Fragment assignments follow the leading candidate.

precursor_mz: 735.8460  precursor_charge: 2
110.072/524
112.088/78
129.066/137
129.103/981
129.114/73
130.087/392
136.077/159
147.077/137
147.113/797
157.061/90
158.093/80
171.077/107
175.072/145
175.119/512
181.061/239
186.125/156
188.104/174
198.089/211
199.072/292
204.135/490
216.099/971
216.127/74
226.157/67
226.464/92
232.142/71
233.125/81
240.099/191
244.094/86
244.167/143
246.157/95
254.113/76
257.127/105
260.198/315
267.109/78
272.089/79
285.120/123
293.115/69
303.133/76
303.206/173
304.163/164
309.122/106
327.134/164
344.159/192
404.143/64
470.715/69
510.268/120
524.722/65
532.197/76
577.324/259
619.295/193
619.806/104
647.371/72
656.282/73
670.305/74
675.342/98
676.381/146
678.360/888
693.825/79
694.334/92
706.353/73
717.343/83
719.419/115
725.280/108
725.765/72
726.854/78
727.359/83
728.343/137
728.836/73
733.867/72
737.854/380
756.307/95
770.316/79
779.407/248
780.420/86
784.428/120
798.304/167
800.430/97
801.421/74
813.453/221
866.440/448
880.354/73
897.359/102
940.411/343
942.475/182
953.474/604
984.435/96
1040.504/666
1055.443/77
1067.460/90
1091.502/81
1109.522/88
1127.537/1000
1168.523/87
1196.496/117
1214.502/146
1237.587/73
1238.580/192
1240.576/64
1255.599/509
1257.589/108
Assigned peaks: imm R-NH3 (112.088), imm R (129.114), imm Y (136.077), int. SS-CO (147.077), int. SS-H2O (157.061), y1-NH3 (158.093), int. SS (175.072), y1 (175.119), a2 (188.104), b2-H2O (198.089), b2-NH3 (199.072), b2 (216.099), y2 (246.157), int. QQ (257.127), int. QSS-H2O (285.120), int. QSS (303.133), b3-NH3 (327.134), b3 (344.159), y4 (510.268), y12-H2O++ (619.295), y6 (678.360), y7 (779.407), y8 (866.440), y9 (953.474), y10 (1040.504), y11-H2O (1109.522), y11 (1127.537), y12-H2O (1237.587), y12-NH3 (1238.580), y12 (1255.599)
Peptide: SQQSSSSTPATYAR
Conf.: confident, 99%
Mods: none
Monoisotopic mass: 1469.6746 Da
Precursor mass error: +1.9 ppm
Matched intensity: 45%
Observed mass: 1469.677 Da
Specificity: one end was not made by the enzyme
Order not fixed by the main ion series: S1-Q2, P9-A10, T11-Y12

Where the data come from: The peptides result from digestion with trypsin. Fragmentation | HCD.